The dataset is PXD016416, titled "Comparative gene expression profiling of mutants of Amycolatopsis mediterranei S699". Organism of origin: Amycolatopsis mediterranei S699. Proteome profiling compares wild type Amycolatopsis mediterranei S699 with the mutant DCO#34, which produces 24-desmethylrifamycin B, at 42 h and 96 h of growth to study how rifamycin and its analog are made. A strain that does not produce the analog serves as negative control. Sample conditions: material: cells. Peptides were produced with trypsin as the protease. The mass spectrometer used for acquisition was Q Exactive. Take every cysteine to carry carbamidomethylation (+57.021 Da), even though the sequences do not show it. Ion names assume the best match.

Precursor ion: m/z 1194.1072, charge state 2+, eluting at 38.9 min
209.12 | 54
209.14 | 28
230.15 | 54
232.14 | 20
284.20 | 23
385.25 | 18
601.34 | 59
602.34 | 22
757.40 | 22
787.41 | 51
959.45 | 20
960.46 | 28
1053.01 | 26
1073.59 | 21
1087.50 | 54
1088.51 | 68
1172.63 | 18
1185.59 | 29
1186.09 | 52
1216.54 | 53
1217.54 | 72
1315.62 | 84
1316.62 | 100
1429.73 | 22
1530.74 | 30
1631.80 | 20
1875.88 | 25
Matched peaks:
* 230.15 = int. TK
* 232.14 = y2
* 284.20 = b3
* 385.25 = b4
* 601.34 = y5
* 757.40 = b7
* 787.41 = y7
* 959.45 = y9
* 1087.50 = y11
* 1088.51 = y11 isotope
* 1185.59 = prec-NH3++
* 1186.09 = prec-NH3++ isotope
* 1216.54 = y12
* 1217.54 = y12 isotope
* 1315.62 = y13
* 1316.62 = y13 isotope
Sequence: AVITKDETTIVEGAGDADQIQGR
P(correct): 90%
Formula: C99H167N29O39
Monoisotopic mass: 2386.1976 Da
From protein: Chaperonin GroEL (groEL, A0A9R0UDX7)
Residues: 321-343
Measured neutral mass: 2386.200 Da
Residues the ladder does not order: A1-I3, K5-E7, T8-I10, G13-A14, G15-D16, A17-D18, Q19-Q21, G22-R23